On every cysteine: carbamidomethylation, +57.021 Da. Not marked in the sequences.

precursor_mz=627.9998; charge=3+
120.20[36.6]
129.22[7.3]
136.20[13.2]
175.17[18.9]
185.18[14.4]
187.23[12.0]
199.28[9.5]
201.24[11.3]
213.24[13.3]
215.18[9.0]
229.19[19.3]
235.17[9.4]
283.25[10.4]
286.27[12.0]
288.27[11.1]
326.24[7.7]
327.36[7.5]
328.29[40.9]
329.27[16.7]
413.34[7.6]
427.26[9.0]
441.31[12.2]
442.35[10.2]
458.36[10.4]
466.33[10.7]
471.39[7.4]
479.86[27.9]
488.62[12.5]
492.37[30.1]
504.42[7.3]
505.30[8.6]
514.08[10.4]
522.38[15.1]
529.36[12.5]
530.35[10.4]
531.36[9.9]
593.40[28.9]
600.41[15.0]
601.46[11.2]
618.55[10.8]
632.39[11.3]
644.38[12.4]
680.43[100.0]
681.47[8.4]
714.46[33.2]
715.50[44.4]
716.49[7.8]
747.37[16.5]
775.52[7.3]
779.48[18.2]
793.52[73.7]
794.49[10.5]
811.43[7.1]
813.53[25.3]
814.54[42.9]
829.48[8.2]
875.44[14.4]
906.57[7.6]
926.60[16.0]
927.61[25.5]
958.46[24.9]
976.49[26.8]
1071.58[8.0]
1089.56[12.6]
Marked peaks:
mz,ion
120.20,immonium F
136.20,immonium Y
175.17,y1
283.25,a2
288.27,y2
479.86,b8-H2O^2
492.37,y4
504.42,y9^2
505.30,b4
593.40,y5
600.41,b5-H2O
680.43,y6
681.47,y6+i
715.50,b13-H2O^2
747.37,b6
775.52,y7-H2O
793.52,y7
794.49,y7+i
875.44,b7
906.57,y8
958.46,b8-H2O
976.49,b8
1071.58,b9-H2O
1089.56,b9
Peptide call: FYGHLEQTLLSTGFIR
Assignment confidence: 99%
Mods: none | Elemental formula: C88H132N22O24 | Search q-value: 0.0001 | Observed mass: 1880.978 Da

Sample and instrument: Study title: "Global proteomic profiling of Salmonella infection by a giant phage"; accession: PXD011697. The sample was sourced from Salmonella phage SPN3US. Digestion: trypsin. Recorded on Orbitrap Fusion Lumos. Fragments were measured at unit resolution, so match them within 0.5 m/z.